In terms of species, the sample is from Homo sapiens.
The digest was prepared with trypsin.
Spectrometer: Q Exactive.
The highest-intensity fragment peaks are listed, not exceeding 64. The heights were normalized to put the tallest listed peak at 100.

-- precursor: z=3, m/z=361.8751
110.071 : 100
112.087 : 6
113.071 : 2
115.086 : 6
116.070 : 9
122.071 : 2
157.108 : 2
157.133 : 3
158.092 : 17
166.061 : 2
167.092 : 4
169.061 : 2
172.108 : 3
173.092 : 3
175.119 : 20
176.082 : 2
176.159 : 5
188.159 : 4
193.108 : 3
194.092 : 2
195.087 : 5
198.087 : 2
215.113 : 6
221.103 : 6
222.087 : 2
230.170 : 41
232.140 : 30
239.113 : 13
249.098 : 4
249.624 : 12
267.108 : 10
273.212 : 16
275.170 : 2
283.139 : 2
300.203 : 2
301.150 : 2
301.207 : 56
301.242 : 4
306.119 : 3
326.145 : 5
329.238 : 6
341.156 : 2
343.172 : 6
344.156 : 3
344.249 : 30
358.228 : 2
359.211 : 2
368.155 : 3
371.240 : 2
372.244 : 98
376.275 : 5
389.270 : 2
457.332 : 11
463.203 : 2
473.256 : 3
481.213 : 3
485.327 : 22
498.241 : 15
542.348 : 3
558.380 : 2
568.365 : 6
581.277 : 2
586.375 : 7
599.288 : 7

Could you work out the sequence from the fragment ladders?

The precursor's neutral mass is 1082.603 Da, given m/z 361.8751 and charge 3+.

Take water plus a proton (19.018) as the start and read the y series from the C-terminus:
y1 175.119: +156.101 = R
y2 232.140: +57.021 = G
y4 498.241: +266.101 = maybe E + H; order not shown
y5 599.288: +101.047 = T
Remainder from the last y ion to MH+: 484.32 = maybe R + V, after taking off the terminal +229.16; order not shown

For the b series, read from the N-terminus and start from a proton (1.007):
b1 301.207: +300.200 = A with the terminal +229.16
b2 372.244: +71.037 = A
b3 485.327: +113.083 = L/I
b4 586.375: +101.048 = T

Partial sequence: (tmt)-AALT[gap 266.101]GR. L stands for leucine or isoleucine, which have the same mass.

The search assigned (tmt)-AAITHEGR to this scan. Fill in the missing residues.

266.101 Da is HE, whose residues add up to 266.102.
Whole peptide: calculated 1082.604 Da, measured 1082.603.

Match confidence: 0.99
Interpreted peaks: 110.071 -> immonium H, 112.087 -> immonium R-NH3, 157.108 -> y1-H2O, 158.092 -> y1-NH3, 175.119 -> y1, 215.113 -> y2-NH3, 221.103 -> int(TH-H2O), 230.170 -> tag ion, 232.140 -> y2, 239.113 -> int(TH), 249.098 -> int(HE-H2O), 249.624 -> y4(2+), 267.108 -> int(HE), 273.212 -> a1, 301.207 -> b1, 343.172 -> y3-H2O, 344.156 -> y3-NH3, 344.249 -> a2, 368.155 -> int(THE), 372.244 -> b2, 457.332 -> a3, 481.213 -> y4-NH3, 485.327 -> b3, 498.241 -> y4, 558.380 -> a4, 568.365 -> b4-H2O, 581.277 -> y5-H2O, 586.375 -> b4, 599.288 -> y5